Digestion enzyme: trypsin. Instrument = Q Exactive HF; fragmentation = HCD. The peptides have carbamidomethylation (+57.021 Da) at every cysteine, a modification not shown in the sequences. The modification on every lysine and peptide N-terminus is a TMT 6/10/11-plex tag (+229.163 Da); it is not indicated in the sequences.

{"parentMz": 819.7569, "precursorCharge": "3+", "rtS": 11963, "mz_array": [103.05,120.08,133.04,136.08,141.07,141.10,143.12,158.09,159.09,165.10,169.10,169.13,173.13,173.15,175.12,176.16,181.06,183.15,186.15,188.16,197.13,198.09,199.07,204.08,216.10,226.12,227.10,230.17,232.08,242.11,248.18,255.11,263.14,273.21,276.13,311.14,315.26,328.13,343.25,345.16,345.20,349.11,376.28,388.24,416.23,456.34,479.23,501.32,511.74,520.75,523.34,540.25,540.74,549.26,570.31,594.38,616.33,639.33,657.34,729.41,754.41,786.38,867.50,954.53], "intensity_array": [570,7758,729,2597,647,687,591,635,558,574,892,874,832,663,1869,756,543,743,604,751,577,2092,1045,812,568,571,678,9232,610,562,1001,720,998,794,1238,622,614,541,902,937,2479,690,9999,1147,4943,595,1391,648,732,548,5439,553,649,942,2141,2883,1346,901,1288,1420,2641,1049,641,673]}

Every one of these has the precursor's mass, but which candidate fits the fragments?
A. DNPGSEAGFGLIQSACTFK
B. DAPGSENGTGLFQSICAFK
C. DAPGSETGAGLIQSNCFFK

B, namely DAPGSENGTGLFQSICAFK.

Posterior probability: 0.99
Peak labels: immonium F (120.08), immonium C(cam) (133.04), AP-CO internal (141.10), AP internal (169.10), QS-H2O internal (198.09), CA-CO internal (204.08), QS internal (216.10), APG internal (226.12), whole tag (230.17), CA internal (232.08), PGS internal (242.11), FQ internal (276.13), b1 (345.20), y1 (376.28), a2 (388.24), b2 (416.23), y2 (523.34), b4 (570.31), y3 (594.38), b5-H2O (639.33), b5 (657.34), y4 (754.41), b6 (786.38), y5 (867.50), y6 (954.53)